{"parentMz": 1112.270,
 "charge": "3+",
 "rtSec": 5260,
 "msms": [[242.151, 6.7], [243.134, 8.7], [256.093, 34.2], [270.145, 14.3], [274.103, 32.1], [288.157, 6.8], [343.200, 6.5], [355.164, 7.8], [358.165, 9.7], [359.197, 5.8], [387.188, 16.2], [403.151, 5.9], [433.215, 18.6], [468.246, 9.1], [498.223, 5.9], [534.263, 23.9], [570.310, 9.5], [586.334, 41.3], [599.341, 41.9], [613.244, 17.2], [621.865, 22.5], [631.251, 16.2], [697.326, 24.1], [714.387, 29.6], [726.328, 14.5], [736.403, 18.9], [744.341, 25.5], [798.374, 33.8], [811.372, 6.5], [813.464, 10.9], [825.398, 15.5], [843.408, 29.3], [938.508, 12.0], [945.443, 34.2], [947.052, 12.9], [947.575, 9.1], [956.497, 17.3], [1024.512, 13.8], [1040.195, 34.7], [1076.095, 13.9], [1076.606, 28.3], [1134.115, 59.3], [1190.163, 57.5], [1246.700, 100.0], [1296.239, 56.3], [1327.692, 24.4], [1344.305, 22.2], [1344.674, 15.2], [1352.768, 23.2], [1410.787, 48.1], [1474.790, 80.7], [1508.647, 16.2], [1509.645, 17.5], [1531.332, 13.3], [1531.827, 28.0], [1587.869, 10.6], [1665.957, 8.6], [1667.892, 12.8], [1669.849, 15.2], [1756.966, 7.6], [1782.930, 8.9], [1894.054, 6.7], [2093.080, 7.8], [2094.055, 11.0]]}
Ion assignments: 599.341 (y5+), 736.403 (y6+), 621.865 (y11++), 1665.957 (y15+), 947.052 (y17++), 1076.095 (y19++), 1190.163 (y21++), 1246.700 (y22++), 1296.239 (y23++), 1352.768 (y24++), 1474.790 (y26++), 1531.332 (y27++), 274.103 (b3+), 387.188 (b4+), 631.251 (b6+), 744.341 (b7+), 843.408 (b8+), 956.497 (b9+), 1669.849 (b15+), 2093.080 (b19+), 256.093 (b3-H2O+), 498.223 (b5-H2O+), 613.244 (b6-H2O+), 726.328 (b7-H2O+), 825.398 (b8-H2O+), 1667.892 (p++), 243.134 (int EI), 355.164 (int PQE), 468.246 (int PQEL), 1531.827 (y27++ isotope)
Sequence: GSEIEDLVLLDEEARPVNLPPALKHPQELL
Conf.: fairly confident
PTMs: none
Chemical formula: C149H244N38O48
Matched intensity: 55%
Bonds covered: 12 of 29
Residues whose order the peaks leave open: G1-E3, E5-D6, L10-D11, A14-R15, P16-L19, P20-K24, P26-L30

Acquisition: The sample was taken from Mus musculus. Sample conditions: material: nuclear extract; extract: GFP-trap immunoprecipitate. Cleavage enzyme: trypsin. Peptides were fragmented with HCD and the spectra were recorded on Q Exactive HF-X.